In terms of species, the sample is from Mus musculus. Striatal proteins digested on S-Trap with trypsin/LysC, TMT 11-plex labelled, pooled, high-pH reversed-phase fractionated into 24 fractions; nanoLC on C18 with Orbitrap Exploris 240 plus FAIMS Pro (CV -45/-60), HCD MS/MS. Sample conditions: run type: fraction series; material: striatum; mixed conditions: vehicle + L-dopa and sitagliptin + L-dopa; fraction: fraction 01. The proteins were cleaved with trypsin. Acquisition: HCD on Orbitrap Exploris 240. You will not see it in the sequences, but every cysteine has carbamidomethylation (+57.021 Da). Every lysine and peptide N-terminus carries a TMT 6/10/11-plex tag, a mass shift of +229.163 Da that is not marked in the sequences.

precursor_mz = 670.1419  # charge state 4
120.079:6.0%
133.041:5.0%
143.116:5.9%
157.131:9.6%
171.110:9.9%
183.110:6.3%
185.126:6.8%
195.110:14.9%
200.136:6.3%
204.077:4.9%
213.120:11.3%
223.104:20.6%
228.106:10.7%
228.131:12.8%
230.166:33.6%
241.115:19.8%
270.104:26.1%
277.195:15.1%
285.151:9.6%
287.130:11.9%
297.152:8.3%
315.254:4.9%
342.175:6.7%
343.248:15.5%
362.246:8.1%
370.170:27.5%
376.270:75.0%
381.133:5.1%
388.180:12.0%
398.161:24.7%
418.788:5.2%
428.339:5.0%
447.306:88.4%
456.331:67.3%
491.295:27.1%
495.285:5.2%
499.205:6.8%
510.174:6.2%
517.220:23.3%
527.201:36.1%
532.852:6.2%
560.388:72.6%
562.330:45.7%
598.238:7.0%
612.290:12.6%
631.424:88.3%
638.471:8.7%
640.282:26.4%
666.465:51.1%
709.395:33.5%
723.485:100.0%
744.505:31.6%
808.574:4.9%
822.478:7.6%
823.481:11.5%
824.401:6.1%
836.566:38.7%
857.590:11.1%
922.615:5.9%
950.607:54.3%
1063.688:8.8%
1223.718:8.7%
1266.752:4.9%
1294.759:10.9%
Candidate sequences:
1. LLPIGLNICAPGDQELIALAK	99%
Elemental formula: C116[13C]8H211N27[15N]2O33S; Calculated mass: 2676.5654 Da; Precursor error: -10.0 ppm; Backbone bonds with an ion: 15 of 20; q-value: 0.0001; From protein: Ryanodine receptor 2 (Ryr2, E9Q401); Protein positions: 3472-3492; Organism: Mus musculus; Precursor neutral mass: 2676.538 Da; Residues the ladder does not order: P3-I4, P11-E15
Assignments: 376.270 [y1], 447.306 [y2], 560.388 [y3], 631.424 [y4], 744.505 [y5], 857.590 [y6], 343.248 [b1], 456.331 [b2], 666.465 [b4], 723.485 [b5], 836.566 [b6], 950.607 [b7], 1063.688 [b8], 1223.718 [b9], 1294.759 [b10], 315.254 [a1], 428.339 [a2], 638.471 [a4], 808.574 [a6], 922.615 [a7], 1266.752 [a10], 143.116 [IG-CO internal], 157.131 [IA-CO internal], 171.110 [IG internal], 185.126 [IA internal], 200.136 [LN-CO internal], 228.131 [LN internal], 270.104 [PGD internal], 285.151 [GLN internal], 398.161 [PGDQ internal], 495.285 [PIGLN internal], 527.201 [PGDQE internal], 640.282 [PGDQEL internal], 133.041 [Imm-C(cam)], 230.166 [tag ion]